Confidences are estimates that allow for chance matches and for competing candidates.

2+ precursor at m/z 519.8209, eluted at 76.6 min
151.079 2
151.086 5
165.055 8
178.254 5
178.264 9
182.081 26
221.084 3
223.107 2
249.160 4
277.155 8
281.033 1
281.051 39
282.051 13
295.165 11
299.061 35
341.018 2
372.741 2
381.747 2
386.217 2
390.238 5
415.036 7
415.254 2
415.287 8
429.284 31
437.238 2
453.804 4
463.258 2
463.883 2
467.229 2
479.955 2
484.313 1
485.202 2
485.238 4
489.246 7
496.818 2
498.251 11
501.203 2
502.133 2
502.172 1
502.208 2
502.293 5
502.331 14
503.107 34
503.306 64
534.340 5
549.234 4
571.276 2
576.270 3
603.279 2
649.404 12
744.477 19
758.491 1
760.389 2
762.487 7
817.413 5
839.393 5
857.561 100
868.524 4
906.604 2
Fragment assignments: y1 +Y = 182.08; y2 +L = 295.17; y7 = 868.52; b5 = 534.34; b7 +PL = 744.48; b7^2 = 372.74; b8 +L = 857.56; b8^2 = 429.28; y2-H2O = 277.16; y3-H2O = 390.24
Proposed sequence: AVLHLPLLY - near certain
PTMs: none
Monoisotopic mass: 1037.6274 Da
Bond coverage: 4 of 8
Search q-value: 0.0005
From protein: PDZ domain-containing protein 2 (PDZD2, O15018)
Taxon: Homo sapiens
Observed mass: 1037.627 Da
Order taken from the database: A1-V2, L3-L5, P6-L7

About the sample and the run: Sample source (organism): Homo sapiens. Undigested sample; no protease applied. Mass spectrometer: Orbitrap Fusion Lumos. Fragmentation method: CID.